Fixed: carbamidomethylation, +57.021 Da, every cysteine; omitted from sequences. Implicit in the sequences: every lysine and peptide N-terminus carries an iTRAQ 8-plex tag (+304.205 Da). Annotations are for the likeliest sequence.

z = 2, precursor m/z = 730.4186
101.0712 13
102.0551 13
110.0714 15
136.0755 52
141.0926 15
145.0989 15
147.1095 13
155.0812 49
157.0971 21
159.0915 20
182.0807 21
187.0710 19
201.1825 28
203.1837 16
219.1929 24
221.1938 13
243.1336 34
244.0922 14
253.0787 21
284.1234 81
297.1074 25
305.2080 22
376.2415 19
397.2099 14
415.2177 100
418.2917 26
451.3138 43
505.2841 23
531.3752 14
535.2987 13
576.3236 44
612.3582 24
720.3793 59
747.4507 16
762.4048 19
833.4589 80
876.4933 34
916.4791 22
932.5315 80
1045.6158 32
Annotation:
- imm. Q, 101.0712
- imm. E, 102.0551
- y2-18, 243.1336
- internal PGE, 284.1234
- y4-18, 397.2099
- y4, 415.2177
- b2, 535.2987
- b4, 720.3793
- b5, 833.4589
- b6, 932.5315
- b7, 1045.6158
Proposed sequence: TEGQIVIPGEI
Estimated probability: 0.99
Chemical formula: C58[13C]7H110N15[15N]O21
Calculated mass: 1458.8237 Da
Share of listed intensity explained: 43%
Bond coverage: 5 of 10
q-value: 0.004
Protein match: Neurexin-4 (C7M84_022468, A0A423U6L7)
Taxon: Penaeus vannamei
Neutral mass: 1458.823 Da
Cleavage: one end was not made by the enzyme

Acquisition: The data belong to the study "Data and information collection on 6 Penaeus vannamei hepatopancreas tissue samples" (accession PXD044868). The specimen is from Penaeus vannamei. Sample details: material: hepatopancreas; treatment: white spot syndrome virus infection; time: 12 h post infection. The proteins were cleaved with trypsin. Acquired on Q Exactive HF.